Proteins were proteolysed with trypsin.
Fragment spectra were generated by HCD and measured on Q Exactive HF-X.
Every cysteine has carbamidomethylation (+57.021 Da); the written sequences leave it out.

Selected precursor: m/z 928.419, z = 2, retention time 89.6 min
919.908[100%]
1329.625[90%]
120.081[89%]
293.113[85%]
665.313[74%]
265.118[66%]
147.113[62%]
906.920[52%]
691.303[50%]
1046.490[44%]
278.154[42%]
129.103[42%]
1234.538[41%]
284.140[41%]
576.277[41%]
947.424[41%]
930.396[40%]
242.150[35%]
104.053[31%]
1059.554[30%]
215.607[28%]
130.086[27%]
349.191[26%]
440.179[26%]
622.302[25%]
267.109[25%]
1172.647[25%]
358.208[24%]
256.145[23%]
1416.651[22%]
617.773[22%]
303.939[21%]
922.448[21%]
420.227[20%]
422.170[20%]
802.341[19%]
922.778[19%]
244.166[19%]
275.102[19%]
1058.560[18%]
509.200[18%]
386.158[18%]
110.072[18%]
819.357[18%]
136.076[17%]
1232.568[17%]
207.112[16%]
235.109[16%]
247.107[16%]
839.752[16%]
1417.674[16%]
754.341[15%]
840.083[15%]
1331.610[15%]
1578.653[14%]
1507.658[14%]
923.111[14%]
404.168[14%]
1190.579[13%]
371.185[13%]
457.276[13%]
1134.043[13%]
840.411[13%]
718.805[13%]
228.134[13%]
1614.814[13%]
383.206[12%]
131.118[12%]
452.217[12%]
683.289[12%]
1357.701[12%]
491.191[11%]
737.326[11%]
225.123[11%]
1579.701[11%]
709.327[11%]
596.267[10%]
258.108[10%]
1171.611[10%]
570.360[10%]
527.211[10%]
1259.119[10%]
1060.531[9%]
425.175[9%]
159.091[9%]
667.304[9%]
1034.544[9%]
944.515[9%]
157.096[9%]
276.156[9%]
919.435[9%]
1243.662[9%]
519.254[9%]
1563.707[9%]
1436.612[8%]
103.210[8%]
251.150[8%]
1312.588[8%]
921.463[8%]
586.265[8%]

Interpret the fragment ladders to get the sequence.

From precursor m/z 928.419 and charge 2+, the neutral mass comes to 1854.823 Da.

Start at 19.018 (water plus a proton) and follow the y series from the C-terminus:
y1 147.113: +128.095 = K
y2 276.156: +129.043 = E
y4 519.254: +243.098 = maybe D + Q, or E + N, or G + W; order not shown
y5 576.277: +57.023 = G
y6 691.303: +115.026 = maybe D
y7 819.357: +128.054 = Q
y8 947.424: +128.067 = Q
y9 1046.490: +99.066 = V
y10 1232.568: +186.078 = W
y11 1329.625: +97.057 = P
y12 1416.651: +87.026 = S
y13 1563.707: +147.056 = F
Delta (MH+ - last y): 292.12 = maybe E + Y; order not shown

b-ion ladder, read starting at the N-terminus, from a single proton (1.007):
b2 293.113: +292.106 = maybe E + Y; order not shown
b3 440.179: +147.066 = F
b4 527.211: +87.032 = S

Partial sequence: <292.106>FSPWVQQ<115.026>G<243.098>EK.

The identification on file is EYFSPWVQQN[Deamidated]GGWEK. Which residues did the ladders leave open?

The gap of 292.106 is EY, calculated 292.106.
The gap of 115.026 is N[Deamidated], calculated 115.027.
The gap of 243.098 is GW, calculated 243.101.
Total: 1854.821 Da calculated, 1854.823 Da from the precursor.

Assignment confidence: confident
Matched peaks: 919.91: precursor-NH3 2+, 1329.63: y11, 120.08: immonium F, 293.11: b2, 665.31: y11 2+, 265.12: a2, 147.11: y1, 691.30: y6, 1046.49: y9, 129.10: y1-H2O, 284.14: int PW, 576.28: y5, 947.42: y8, 930.40: y8-NH3, 130.09: y1-NH3, 440.18: b3, 256.15: int PW-CO, 1416.65: y12, 422.17: b3-H2O, 802.34: y7-NH3, 275.10: b2-H2O, 509.20: b4-H2O, 819.36: y7, 136.08: immonium Y, 1232.57: y10, 207.11: int FS-CO, 235.11: int FS, 228.13: int VQ, 383.21: int PWV, 527.21: b4, 159.09: immonium W, 276.16: y2, 519.25: y4, 1563.71: y13, 1312.59: y11-NH3